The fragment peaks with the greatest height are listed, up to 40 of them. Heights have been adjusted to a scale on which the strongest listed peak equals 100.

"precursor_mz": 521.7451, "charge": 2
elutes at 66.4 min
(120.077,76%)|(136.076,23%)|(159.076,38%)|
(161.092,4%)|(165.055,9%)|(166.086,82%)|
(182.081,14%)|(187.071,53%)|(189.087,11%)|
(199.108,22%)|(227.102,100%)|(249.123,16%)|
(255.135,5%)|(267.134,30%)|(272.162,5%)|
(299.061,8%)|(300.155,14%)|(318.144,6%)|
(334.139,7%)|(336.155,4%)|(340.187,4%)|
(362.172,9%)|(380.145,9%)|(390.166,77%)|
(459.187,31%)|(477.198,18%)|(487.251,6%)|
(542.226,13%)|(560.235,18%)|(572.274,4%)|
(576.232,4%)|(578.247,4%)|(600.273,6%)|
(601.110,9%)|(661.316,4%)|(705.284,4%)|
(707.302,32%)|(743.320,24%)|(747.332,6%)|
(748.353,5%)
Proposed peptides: {"DALPEYSTF": "95%"}
Calculated monoisotopic mass: 1041.4655 Da | Error: +9.7 ppm | Backbone bonds with an ion: 4 of 8 | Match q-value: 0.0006 | Source protein: Large ribosomal subunit protein bL19m (MRPL19, P49406)
Ion assignments:
y1: 166.09
y2: 267.13
y6: 743.32
b2: 187.07
b3: 300.16
y2-H2O: 249.12
y3-H2O: 336.16
a2: 159.08
a3: 272.16
LPE internal: 340.19
EYS internal: 380.15
PEY internal: 390.17
PEYS internal: 477.20
PEYST internal: 578.25
imm Y: 136.08

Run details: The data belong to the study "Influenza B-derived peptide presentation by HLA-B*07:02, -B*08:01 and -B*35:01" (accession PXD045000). The biological material was derived from Homo sapiens. Experimental condition: strain: C1R.B*35:01; material: B-lymphoblastoid cells; genotype: transfected with HLA-B*35:01; treatment: uninfected; extract: HLA class I peptides immunopurified with W6/32 antibody; fraction: pool 1. The peptides went into the measurement without being digested by a protease. Run on Q Exactive.